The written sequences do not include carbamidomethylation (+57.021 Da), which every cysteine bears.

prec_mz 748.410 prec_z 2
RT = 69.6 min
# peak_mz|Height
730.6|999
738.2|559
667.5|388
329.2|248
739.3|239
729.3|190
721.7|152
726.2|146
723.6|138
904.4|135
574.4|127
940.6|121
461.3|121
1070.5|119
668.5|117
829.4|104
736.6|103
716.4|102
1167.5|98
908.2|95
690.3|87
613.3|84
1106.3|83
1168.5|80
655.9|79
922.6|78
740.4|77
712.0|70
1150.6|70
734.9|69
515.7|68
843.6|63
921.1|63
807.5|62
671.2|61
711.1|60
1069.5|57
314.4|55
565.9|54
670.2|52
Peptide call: EALLECLPQLPGR (prob. 0.99)
PTMs: only the fixed ones | Molecular formula: C65H110N18O20S | Theoretical neutral mass: 1494.7864 Da | Bond coverage: 6 of 12 | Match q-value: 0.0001
Identified fragments:
mz,ion
329.2,y3
667.5,y6
940.6,y8
1069.5,y9
314.4,b3
716.4,b6
829.4,b7
1167.5,b10
922.6,y8-H2O
1150.6,b10-NH3
668.5,y6 iso1
1168.5,b10 iso1

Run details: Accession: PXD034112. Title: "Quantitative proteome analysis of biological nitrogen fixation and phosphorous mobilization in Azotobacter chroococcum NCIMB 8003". enzyme=trypsin. Fragmentation: CID; instrument: Orbitrap Fusion. Low-resolution MS/MS; allow 0.5 m/z on fragment masses.